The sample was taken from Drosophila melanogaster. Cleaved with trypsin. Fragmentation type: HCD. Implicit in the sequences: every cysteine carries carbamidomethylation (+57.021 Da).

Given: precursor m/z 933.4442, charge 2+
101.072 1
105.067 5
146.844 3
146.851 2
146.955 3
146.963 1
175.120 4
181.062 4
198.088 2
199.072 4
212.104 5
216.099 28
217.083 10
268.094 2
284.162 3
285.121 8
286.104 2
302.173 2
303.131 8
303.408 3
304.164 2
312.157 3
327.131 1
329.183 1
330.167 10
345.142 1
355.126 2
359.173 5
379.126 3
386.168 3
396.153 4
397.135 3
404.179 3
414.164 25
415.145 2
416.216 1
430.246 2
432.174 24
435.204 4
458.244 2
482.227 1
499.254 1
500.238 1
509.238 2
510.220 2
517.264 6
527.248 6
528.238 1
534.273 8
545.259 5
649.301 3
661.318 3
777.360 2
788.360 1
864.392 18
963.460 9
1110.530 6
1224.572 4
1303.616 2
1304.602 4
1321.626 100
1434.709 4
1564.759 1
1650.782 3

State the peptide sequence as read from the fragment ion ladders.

The precursor ion (m/z 933.4442, charge 2+) has a neutral mass of 1864.874 Da.

We read the y series from the C-terminus, starting from water plus a proton (19.018):
y1 175.120: +156.102 = R
y2 304.164: +129.044 = E
y3 435.204: +131.040 = M
y4 534.273: +99.069 = V
y5 649.301: +115.028 = D
y6 777.360: +128.059 = Q
y7 864.392: +87.032 = S
y8 963.460: +99.068 = V
y9 1110.530: +147.070 = F
y10 1224.572: +114.042 = N
y11 1321.626: +97.054 = P
y12 1434.709: +113.083 = L/I
y14 1650.782: +216.073 = perhaps D + T, or E + S (order unknown)
Final y -> MH+: 215.10 = perhaps N + T, or Q + S (order unknown)

Stepping through the b ions from the N-terminus, beginning from a proton (1.007):
b2 216.099: +215.092 = perhaps N + T, or Q + S (order unknown)
b3 303.131: +87.032 = S
b4 432.174: +129.043 = E
b5 545.259: +113.085 = L/I

From these steps alone: [215.092 Da]SELPNFVSQDVMER. L = Leu or Ile.

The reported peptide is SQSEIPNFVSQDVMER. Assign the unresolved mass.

215.092 Da is SQ, whose residues add up to 215.091.
Whole peptide: calculated 1864.863 Da, measured 1864.874.

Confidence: 99%
Labelled peaks:
mz,ion
175.120,y1
304.164,y2
435.204,y3
534.273,y4
649.301,y5
777.360,y6
864.392,y7
963.460,y8
1110.530,y9
1224.572,y10
1321.626,y11
661.318,y11^2
1434.709,y12
1650.782,y14
216.099,b2
303.131,b3
432.174,b4
545.259,b5
1303.616,y11-H2O
1304.602,y11-NH3
198.088,b2-H2O
199.072,b2-NH3
285.121,b3-H2O
286.104,b3-NH3
414.164,b4-H2O
415.145,b4-NH3
527.248,b5-H2O
404.179,a4
517.264,a5
212.104,int PN
217.083,int SE
312.157,int SEI-H2O
327.131,int QSE-H2O
330.167,int SEI
345.142,int QSE
359.173,int PNF
458.244,int PNFV
101.072,immonium Q